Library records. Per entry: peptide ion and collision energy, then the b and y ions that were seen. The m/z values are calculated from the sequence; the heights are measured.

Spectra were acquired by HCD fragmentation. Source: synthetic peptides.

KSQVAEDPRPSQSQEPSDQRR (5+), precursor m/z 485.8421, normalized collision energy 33
769.88	1% "b14^2+"
758.37	15% "b7"
707.84	5% "y12^2+"
705.85	2% "b13^2+"
662.34	7% "b12^2+"
661.65	4% "y17^3+"
661.34	1% "y5"
656.31	2% "b18^3+"
643.34	4% "b6"
637.97	5% "y16^3+"
598.31	5% "b11^2+"
556.61	100% "y14^3+"
551.77	19% "y9^2+"
524.26	2% "y13^3+"
514.30	10% "b5"
508.25	9% "y8^2+"
506.26	2% "b9^2+"
444.22	17% "y7^2+"
443.26	23% "b4"
428.21	1% "b8^2+"
379.70	68% "y6^2+"
344.19	11% "b3"
331.17	3% "y5^2+"
287.66	2% "y4^2+"
257.65	2% "b5^2+"
253.47	2% "y6^3+"
230.14	31% "y3^2+"
216.13	3% "b2"
175.12	17% "y1"

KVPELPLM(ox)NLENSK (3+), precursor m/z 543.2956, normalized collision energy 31
1174.61	2% "y10"
1061.53	28% "y9"
1038.57	8% "b9"
964.48	14% "y8"
924.52	5% "b8"
851.39	57% "y7"
777.49	38% "b7"
704.36	66% "y6"
700.86	19% "y12^2+"
664.40	10% "b6"
590.31	21% "y5"
587.81	9% "y10^2+"
567.35	100% "b5"
531.27	59% "y9^2+"
519.79	4% "b9^2+"
477.23	41% "y4"
462.76	6% "b8^2+"
454.27	17% "b4"
426.20	9% "y7^2+"
389.25	1% "b7^2+"
352.68	1% "y6^2+"
348.19	17% "y3"
332.71	45% "b6^2+"
325.22	2% "b3"
295.66	1% "y5^2+"
234.14	11% "y2"
228.17	21% "b2"
147.11	7% "y1"

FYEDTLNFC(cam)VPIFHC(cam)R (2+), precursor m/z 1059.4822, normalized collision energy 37
1462.71	8% "y11"
1349.62	42% "y10"
1235.58	32% "y9"
1088.51	33% "y8"
928.48	24% "y7"
829.41	100% "y6"
619.28	9% "y4"
472.21	9% "y3"
335.15	9% "y2"
311.14	18% "b2"
175.12	18% "y1"